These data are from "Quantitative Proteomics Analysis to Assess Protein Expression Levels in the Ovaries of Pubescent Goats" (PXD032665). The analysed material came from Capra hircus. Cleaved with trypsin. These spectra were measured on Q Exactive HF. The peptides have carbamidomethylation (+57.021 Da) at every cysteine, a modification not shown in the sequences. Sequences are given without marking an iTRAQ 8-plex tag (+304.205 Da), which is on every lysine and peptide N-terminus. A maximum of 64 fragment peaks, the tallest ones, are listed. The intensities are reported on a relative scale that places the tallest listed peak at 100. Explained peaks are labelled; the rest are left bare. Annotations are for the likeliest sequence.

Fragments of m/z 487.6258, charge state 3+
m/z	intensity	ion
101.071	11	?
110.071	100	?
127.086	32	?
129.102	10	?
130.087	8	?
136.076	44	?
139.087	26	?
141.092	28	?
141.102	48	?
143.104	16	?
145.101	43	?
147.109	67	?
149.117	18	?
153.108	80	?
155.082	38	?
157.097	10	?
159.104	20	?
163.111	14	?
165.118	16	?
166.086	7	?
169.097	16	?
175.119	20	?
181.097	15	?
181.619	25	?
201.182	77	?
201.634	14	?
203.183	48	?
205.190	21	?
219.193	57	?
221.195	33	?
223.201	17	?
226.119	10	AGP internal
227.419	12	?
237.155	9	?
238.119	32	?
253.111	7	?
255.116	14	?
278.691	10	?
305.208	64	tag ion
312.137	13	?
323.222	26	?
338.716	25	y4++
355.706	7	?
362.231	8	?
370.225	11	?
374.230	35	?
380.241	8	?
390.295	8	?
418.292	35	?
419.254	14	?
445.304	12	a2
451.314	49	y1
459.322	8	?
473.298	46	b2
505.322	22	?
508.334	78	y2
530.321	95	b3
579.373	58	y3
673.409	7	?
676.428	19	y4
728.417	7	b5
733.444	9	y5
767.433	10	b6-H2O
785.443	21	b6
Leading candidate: PAGPTGPAGK
P(correct): 99%
Modified residues: only the fixed ones
Calculated monoisotopic mass: 1459.8608 Da
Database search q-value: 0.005
Precursor neutral mass: 1459.856 Da
Peptide ends: one end was not made by the enzyme
Order not fixed by the main ion series: P1-A2, P4-T5